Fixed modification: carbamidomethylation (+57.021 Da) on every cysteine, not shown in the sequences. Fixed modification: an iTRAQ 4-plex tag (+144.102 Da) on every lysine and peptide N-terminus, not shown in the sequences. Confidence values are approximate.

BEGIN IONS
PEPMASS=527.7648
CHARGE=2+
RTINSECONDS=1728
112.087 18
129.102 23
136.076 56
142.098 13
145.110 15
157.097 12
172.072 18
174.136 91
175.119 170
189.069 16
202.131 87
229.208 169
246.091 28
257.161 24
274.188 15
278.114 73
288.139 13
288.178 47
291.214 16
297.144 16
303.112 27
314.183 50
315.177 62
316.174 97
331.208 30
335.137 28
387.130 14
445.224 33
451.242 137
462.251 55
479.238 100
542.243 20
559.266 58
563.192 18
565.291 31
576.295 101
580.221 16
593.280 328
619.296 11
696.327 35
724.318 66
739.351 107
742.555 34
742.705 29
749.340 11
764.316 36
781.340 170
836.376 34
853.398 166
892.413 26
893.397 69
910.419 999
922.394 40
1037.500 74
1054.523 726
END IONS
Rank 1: GNYNMGVR, 0.99
Modified residues: only the fixed ones
Molecular formula: C41[13C]3H71N14[15N]O13S
Theoretical neutral mass: 1053.5147 Da
Taxon: Neisseria gonorrhoeae
Neutral mass: 1053.515 Da
Annotation: {"112.09": "R-NH3 immonium", "129.10": "int GV-CO", "136.08": "Y immonium", "145.11": "tag ion", "157.10": "int GV", "174.14": "a1+", "175.12": "y1+", "189.07": "int MG", "202.13": "b1+", "246.09": "int NM", "257.16": "y2-NH3+", "274.19": "y2+", "278.11": "int NY", "288.14": "int MGV", "288.18": "a2+", "303.11": "int NMG", "314.18": "y3-NH3+", "316.17": "b2+", "331.21": "y3+", "445.22": "y4-NH3+", "451.24": "a3+", "462.25": "y4+", "479.24": "b3+", "559.27": "y5-NH3+", "576.30": "y5+", "593.28": "b4+", "696.33": "a5+", "724.32": "b5+", "739.35": "y6+", "764.32": "b6-NH3+", "781.34": "b6+", "836.38": "y7-NH3+", "853.40": "y7+", "1054.52": "precursor+"}

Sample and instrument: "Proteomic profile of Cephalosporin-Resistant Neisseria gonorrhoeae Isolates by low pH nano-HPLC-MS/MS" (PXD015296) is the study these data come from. The sample material stems from Neisseria gonorrhoeae. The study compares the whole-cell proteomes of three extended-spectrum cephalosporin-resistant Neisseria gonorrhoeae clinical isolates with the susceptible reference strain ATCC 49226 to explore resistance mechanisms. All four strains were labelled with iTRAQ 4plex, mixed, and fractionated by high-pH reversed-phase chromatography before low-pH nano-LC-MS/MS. The sample: material: cells; medium: GC agar; time: 20 h growth; extract: whole-cell lysate, tryptic peptides; itraq channels: reference strain ATCC 49226 (114) and three cephalosporin-resistant clinical isolates (115, 116, 117). Cleaved with trypsin. Note that the instrument was Q Exactive.